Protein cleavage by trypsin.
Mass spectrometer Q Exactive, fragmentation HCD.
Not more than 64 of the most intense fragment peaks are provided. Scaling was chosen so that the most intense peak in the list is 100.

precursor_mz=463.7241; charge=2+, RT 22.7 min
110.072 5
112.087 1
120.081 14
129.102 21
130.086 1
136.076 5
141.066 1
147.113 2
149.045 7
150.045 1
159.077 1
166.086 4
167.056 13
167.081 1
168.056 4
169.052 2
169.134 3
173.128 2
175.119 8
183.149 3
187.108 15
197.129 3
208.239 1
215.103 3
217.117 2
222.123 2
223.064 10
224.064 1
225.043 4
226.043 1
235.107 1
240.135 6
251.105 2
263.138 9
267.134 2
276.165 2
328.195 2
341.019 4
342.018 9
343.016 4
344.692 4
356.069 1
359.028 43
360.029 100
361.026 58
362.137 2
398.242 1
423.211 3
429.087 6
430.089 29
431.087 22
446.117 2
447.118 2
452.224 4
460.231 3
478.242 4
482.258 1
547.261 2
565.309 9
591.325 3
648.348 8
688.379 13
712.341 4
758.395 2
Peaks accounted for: 175.119 y1 +R, 452.224 y3 +NY, 565.309 y4 +L, 712.341 y5 +M[Oxidation], 215.103 b2 +DV, 362.137 b3 +M[Oxidation], 648.348 y5-64, 187.108 a2, 112.087 imm. R-17, 136.076 imm. Y
First choice: DVM[Oxidation]LNYR (fairly confident, 90%)
Modified residues: oxidation on M3
Chemical formula: C39H63N11O13S
Theoretical neutral mass: 925.4328 Da
Mass error: +1.0 ppm
Explained intensity: 12%
Measured neutral mass: 925.434 Da